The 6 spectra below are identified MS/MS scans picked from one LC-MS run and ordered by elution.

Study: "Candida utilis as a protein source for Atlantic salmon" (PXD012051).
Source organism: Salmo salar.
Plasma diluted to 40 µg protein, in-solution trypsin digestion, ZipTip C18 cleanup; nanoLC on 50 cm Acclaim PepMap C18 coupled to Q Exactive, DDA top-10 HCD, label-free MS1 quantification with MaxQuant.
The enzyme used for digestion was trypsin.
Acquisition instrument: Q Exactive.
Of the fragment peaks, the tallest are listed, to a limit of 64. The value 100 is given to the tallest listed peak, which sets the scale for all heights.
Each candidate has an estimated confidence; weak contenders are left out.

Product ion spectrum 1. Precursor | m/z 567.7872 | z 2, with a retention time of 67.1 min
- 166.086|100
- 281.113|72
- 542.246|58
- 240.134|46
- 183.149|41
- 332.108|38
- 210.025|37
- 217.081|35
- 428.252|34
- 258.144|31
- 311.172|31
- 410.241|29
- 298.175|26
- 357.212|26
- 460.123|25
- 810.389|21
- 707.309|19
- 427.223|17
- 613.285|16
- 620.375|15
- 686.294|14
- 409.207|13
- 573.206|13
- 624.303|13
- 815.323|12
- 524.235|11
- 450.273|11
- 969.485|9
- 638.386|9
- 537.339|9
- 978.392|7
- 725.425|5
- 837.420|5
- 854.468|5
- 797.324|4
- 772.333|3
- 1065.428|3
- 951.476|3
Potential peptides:
1) EKVAPLSEDF - 99%
Measured neutral mass: 1133.560 Da
Annotated peaks: y1 at 166.09, y2 at 281.11, b2 at 258.14, b3 at 357.21, b4 at 428.25, b6 at 638.39, b7 at 725.43, b8 at 854.47, b9 at 969.49, b2-H2O at 240.13, b4-H2O at 410.24, b6-H2O at 620.38, b9-H2O at 951.48, internal SE at 217.08, internal PLS at 298.18, internal SED at 332.11, internal PLSED at 542.25

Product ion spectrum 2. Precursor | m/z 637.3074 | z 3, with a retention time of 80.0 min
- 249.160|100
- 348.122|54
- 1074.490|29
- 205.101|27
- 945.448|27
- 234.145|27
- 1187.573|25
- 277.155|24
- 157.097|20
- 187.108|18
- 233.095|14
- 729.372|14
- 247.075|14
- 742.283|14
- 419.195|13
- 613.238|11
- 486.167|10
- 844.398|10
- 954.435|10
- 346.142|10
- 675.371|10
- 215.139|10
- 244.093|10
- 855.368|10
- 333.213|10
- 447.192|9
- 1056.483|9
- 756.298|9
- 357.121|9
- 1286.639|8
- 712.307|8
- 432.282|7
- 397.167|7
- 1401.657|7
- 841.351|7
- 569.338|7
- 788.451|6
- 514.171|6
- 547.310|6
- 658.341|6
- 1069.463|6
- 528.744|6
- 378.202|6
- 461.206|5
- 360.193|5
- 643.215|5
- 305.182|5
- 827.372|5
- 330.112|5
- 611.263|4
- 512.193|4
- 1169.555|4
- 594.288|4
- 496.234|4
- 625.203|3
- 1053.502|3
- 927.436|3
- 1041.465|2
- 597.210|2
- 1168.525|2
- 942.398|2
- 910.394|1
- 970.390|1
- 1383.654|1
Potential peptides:
1) YLTMDVLETDC[Carbamidomethyl]HVVSK - 99%
Protein match: Fetuin B (fetub, A0A1S3KK24) | Measured neutral mass: 1908.900 Da
Annotated peaks: y2 at 234.15, y3 at 333.21, y4 at 432.28, y5 at 569.34, y6 at 729.37, y7 at 844.40, y8 at 945.45, y9 at 1074.49, y10 at 1187.57, y10^2+ at 594.29, y11 at 1286.64, y12 at 1401.66, b2 at 277.16, b3 at 378.20, y7-NH3 at 827.37, y8-H2O at 927.44, y9-H2O at 1056.48, y9-H2O^2+ at 528.74, y10-H2O at 1169.56, y12-H2O at 1383.65, b3-H2O at 360.19, a2 at 249.16, internal VS at 187.11, internal TM-CO at 205.10, internal LT at 215.14, internal TM at 233.10, internal MD at 247.08, internal TMD-H2O at 330.11, internal MDV at 346.14, internal TMD at 348.12, internal C[Carbamidomethyl]HV at 397.17, internal TMDV at 447.19, internal LTMD at 461.21, internal C[Carbamidomethyl]HVV at 496.23, internal DC[Carbamidomethyl]HV at 512.19, internal TDC[Carbamidomethyl]H at 514.17

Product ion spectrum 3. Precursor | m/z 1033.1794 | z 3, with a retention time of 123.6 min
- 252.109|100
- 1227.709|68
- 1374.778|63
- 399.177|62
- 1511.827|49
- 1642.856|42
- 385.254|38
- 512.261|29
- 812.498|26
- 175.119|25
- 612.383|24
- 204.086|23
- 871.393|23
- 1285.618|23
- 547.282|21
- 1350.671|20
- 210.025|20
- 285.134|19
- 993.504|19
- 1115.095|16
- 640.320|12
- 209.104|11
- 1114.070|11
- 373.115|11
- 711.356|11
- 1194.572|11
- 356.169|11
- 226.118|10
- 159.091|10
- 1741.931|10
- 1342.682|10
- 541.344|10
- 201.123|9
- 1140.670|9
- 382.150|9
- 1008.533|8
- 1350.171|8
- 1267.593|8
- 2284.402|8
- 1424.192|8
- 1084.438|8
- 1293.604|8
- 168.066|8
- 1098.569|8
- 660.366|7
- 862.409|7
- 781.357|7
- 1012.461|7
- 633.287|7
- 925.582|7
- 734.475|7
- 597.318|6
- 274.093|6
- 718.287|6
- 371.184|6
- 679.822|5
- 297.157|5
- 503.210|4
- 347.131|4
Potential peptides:
1) [Carbamyl]-AHFLQAC[Carbamidomethyl]PDC[Carbamidomethyl]LVMHFSNTITVAGVPIR - 90%
Protein match: Saxitoxin and tetrodotoxin-binding protein 1 (LOC106611802, A0A1S3SU51) | Measured neutral mass: 3096.516 Da
Annotated peaks: y1 at 175.12, y3 at 385.25, y5 at 541.34, y6 at 612.38, y8 at 812.50, y9 at 925.58, y11 at 1140.67, y12 at 1227.71, y13 at 1374.78, y14 at 1511.83, y15 at 1642.86, y16 at 1741.93, y20^2+ at 1114.07, y24^2+ at 1350.17, b2 at 252.11, b3 at 399.18, b4 at 512.26, b5 at 640.32, b6 at 711.36, b7 at 871.39, a3 at 371.18, internal TV at 201.12, internal HF at 285.13, internal C[Carbamidomethyl]PD at 373.12, internal MHFS at 503.21, y24^2+ M+1 at 1350.67

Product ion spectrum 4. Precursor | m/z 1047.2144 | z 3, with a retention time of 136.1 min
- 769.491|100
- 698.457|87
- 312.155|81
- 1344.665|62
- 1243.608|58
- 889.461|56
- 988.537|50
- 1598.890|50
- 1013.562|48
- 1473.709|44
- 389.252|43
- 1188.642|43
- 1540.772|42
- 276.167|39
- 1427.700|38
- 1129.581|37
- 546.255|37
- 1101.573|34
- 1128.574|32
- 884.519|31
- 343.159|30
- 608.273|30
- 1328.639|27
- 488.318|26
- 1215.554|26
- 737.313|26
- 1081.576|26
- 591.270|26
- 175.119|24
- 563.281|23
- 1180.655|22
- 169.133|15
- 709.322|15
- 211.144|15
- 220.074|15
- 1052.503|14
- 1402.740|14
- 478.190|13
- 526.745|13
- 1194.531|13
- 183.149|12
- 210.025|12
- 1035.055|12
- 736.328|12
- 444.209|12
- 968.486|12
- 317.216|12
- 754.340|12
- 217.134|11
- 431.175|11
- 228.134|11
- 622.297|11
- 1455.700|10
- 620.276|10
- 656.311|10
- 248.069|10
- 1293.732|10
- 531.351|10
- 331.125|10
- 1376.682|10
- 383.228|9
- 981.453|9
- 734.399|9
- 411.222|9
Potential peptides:
1) C[Carbamidomethyl]SPGESLIHAYIVLPVDVSLVNEDTLGLK at M+1 - 90%
Protein match: Secreted protein (LOC123726114, A0ABM3CPU3) | Measured neutral mass: 3138.621 Da (M+1 peak)
Annotated peaks: y3 at 317.22, y5 at 531.35, y8 at 889.46, y9 at 988.54, y11 at 1188.64, y13 at 1402.74, y15 at 1598.89, b2 at 248.07, b9 at 981.45, b10 at 1052.50, b10^2+ at 526.75, b11 at 1215.55, b11^2+ at 608.27, b12 at 1328.64, b13 at 1427.70, b14 at 1540.77, a2 at 220.07, internal PVD at 312.16, internal VNE at 343.16, internal PVDV at 411.22

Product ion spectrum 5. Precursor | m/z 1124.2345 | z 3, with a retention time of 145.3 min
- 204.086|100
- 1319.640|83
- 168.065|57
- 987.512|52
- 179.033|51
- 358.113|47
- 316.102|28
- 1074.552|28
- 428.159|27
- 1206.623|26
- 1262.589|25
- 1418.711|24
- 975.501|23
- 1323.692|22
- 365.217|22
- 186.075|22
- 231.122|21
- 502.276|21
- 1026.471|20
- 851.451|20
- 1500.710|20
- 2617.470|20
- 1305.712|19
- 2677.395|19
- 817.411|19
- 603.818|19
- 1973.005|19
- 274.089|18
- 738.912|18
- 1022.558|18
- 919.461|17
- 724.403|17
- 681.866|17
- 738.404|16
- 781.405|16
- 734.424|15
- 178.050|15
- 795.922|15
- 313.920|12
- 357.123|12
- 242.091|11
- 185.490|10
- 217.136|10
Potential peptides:
1) KHGGVIMGAIGNAVGLMDDLVGGMSGLSDLHAFK at M+3 - 90%
Protein match: Hemoglobin subunit alpha (hba, P11251) | Measured neutral mass: 3369.682 Da (M+3 peak)
Annotated peaks: y3 at 365.22, y4 at 502.28, y7 at 817.41, y9 at 987.51, y10 at 1074.55, y13 at 1319.64, y14 at 1418.71, b9 at 851.45, b13 at 1206.62, b13^2+ at 603.82, b14 at 1305.71, b15^2+ at 681.87, b16^2+ at 738.40, b20^2+ at 975.50, b16^2+ M+1 at 738.91

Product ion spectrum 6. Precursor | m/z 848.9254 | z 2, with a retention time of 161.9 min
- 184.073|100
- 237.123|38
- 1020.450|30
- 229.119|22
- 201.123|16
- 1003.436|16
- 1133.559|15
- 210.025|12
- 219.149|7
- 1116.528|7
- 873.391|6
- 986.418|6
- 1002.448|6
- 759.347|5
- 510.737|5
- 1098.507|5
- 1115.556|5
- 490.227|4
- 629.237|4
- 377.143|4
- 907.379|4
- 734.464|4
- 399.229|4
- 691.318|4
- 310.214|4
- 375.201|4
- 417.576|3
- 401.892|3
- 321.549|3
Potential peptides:
1) LTDNSLDNFLVEVFA - 90%
Protein match: Inter-alpha-trypsin inhibitor heavy chain H3 (LOC106565822, A0A1S3LD30) | Measured neutral mass: 1695.836 Da
Annotated peaks: y2 at 237.12, b7 at 759.35, b8 at 873.39, b9 at 1020.45, b10 at 1133.56, b9-H2O at 1002.45, b9-NH3 at 1003.44, b10-NH3 at 1116.53, internal NFL at 375.20, internal DNF at 377.14, internal LDNF at 490.23